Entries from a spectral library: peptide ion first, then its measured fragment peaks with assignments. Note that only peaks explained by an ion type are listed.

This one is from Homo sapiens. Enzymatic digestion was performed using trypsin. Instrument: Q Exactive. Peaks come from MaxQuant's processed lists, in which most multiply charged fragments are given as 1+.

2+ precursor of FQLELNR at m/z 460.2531
175.119: 61 (y1)
215.138: 64 (LE-28 internal)
243.132: 32 (LE internal)
259.108: 70 (b2-17)
276.133: 168 (b2)
377.715: 36 (y6-18^2+)
402.245: 90 (y3)
531.288: 271 (y4)
644.372: 999 (y5)
755.406: 215 (y6-17)
772.434: 65 (y6)
Estimated confidence: 99%

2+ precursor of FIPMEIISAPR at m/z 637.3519
175.119: 14 (y1)
199.181: 97 (II-28 internal)
201.106: 171 (PM-28 internal)
201.122: 32 (IS internal)
211.145: 14 (IP internal)
215.139: 33 (EI-28 internal)
227.175: 69 (II internal)
229.100: 115 (PM internal)
233.164: 194 (a2)
243.134: 21 (EI internal)
255.144: 28 (y2-17)
261.089: 22 (ME internal)
261.160: 26 (b2)
272.170: 17 (y2)
358.142: 193 (PME internal)
430.242: 167 (y4)
471.227: 80 (IPME internal)
543.323: 173 (y5)
656.410: 187 (y6)
785.449: 378 (y7)
916.484: 226 (y8)
1013.542: 999 (y9)
Estimated confidence: 99%

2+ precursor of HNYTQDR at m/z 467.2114
158.092: 45 (y1-17)
175.119: 300 (y1)
252.109: 276 (b2)
397.165: 55 (b3-18)
458.700: 72 (precursor-17^2+)
519.253: 93 (y4)
682.316: 512 (y5)
796.361: 999 (y6)
933.419: 528 (precursor)
Estimated confidence: 99%

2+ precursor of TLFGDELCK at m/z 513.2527
147.113: 143 (y1)
187.144: 999 (a2)
215.139: 119 (b2)
250.121: 111 (y2)
302.098: 81 (GDE internal)
320.122: 36 (FGD internal)
363.205: 31 (y3)
449.165: 97 (FGDE internal)
475.219: 142 (y4-17)
492.247: 36 (y4)
534.260: 39 (b5)
664.297: 242 (y6)
811.364: 920 (y7)
Estimated confidence: 99%

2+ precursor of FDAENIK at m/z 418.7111
147.113: 107 (y1)
235.108: 244 (a2)
242.185: 15 (y2-18)
260.197: 127 (y2)
263.102: 215 (b2)
298.105: 13 (DAE-18 internal)
315.129: 257 (AEN internal)
316.112: 91 (DAE internal)
357.213: 46 (y3-17)
374.239: 166 (y3)
428.214: 23 (AENI internal)
430.157: 220 (DAEN internal)
485.272: 23 (y4-18)
503.282: 132 (y4)
574.319: 758 (y5)
671.333: 107 (y6-18)
689.345: 999 (y6)
Estimated confidence: 99%

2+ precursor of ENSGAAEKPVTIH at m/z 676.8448
156.077: 999 (y1)
226.082: 209 (b2-18)
244.092: 81 (b2)
269.160: 210 (y2)
298.174: 67 (PVT internal)
370.135: 117 (b4-18)
370.209: 83 (y3)
371.119: 53 (b4-17)
411.258: 79 (PVTI internal)
441.171: 271 (b5-18)
442.162: 59 (b5-17)
512.201: 155 (b6-18)
555.303: 108 (y11^2+)
566.330: 410 (y5)
612.323: 84 (y12^2+)
694.417: 114 (y6)
823.459: 213 (y7)
894.500: 295 (y8)
1084.516: 72 (b11)
1109.607: 88 (y11)
Estimated confidence: 99%